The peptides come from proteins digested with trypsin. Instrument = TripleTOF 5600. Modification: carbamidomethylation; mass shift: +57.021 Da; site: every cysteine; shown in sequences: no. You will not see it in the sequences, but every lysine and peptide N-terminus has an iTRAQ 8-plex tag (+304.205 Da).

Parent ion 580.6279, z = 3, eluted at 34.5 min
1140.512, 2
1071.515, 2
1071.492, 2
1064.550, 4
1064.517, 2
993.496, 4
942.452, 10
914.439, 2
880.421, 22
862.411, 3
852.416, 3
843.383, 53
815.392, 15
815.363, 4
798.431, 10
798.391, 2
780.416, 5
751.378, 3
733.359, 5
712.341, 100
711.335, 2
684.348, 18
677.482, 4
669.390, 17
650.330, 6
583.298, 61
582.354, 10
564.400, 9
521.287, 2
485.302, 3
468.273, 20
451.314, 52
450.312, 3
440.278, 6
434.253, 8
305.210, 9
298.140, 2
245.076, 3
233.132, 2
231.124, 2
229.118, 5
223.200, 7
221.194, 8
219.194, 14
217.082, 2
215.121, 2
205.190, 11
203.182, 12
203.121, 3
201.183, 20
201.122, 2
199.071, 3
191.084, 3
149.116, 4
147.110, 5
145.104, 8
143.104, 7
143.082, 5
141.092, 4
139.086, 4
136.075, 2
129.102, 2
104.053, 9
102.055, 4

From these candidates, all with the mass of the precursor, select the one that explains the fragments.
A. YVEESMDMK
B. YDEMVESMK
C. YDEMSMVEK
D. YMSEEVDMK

The answer is B.

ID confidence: very high, 99%
Matched peaks: 451.31 is y1, 582.35 is y2, 669.39 is y3, 798.43 is y4, 468.27 is b1, 583.30 is b2, 712.34 is b3, 843.38 is b4, 942.45 is b5, 1071.49 is b6, 780.42 is y4-H2O, 1140.51 is b7-H2O, 440.28 is a1, 684.35 is a3, 815.39 is a4, 199.07 is internal-ES-H2O, 201.12 is internal-VE-CO, 217.08 is internal-ES, 229.12 is internal-VE, 245.08 is internal-DE, 102.06 is immonium E, 104.05 is immonium M, 136.08 is immonium Y, 305.21 is intact tag
Probable second peptide in the scan: ESETELALLK, charge 3, m/z 581.01; its peaks: 521.29 is b2, 564.40 is y2, 650.33 is b3, 677.48 is y3, 751.38 is b4, 880.42 is b5, 993.50 is b6